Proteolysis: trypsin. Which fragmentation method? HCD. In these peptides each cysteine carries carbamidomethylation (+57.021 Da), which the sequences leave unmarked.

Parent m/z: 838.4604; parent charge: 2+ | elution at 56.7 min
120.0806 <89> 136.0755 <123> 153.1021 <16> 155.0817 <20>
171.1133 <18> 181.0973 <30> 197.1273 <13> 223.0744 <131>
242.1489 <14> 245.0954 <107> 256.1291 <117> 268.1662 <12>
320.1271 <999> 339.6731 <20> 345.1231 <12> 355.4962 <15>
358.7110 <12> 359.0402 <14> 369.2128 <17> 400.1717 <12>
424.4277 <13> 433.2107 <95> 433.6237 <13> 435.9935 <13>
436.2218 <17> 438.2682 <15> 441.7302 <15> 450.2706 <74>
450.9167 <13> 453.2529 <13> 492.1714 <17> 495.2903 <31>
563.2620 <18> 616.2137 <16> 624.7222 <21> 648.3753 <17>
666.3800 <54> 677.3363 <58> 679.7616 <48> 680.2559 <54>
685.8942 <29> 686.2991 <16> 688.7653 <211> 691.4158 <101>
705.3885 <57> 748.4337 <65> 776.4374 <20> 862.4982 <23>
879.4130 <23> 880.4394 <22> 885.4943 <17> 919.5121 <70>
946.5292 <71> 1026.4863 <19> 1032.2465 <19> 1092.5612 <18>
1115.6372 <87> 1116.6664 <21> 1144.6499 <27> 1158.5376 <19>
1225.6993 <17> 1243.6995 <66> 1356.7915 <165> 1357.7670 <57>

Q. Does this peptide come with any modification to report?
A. Yes. Modification(s): oxidation on M17.

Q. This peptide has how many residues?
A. 18 residues long.

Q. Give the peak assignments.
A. 223.0744: y(2) +M(+15.99)G | 320.1271: y(3) +P | 433.2107: y(4) +L | 171.1133: b(2) +VA | 242.1489: b(3) +A | 438.2682: b(5) +PV | 495.2903: b(6) +G | 691.4158: b(8) +PV | 748.4337: b(9) +G | 946.5292: b(11) +PT | 1144.6499: b(13) +PT | 1243.6995: b(14) +V | 1356.7915: b(15) +L | 256.1291: y(3)-CH4SO | 369.2128: y(4)-CH4SO | 666.3800: y(7)-CH4SO | 153.1021: b(2)-H2O | 1225.6993: b(14)-H2O | 155.0817: internal-GP | 197.1273: internal-PV | 245.0954: internal-PM(+15.99) | 268.1662: internal-APV | 450.2706: internal-PVGPV

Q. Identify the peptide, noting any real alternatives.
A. VAAPVGPVGPTPTVLPM(+15.99)G
Est. probability: 99%

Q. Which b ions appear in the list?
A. b2, b3, b5, b6, b8, b9, b11, b13, b14 and b15.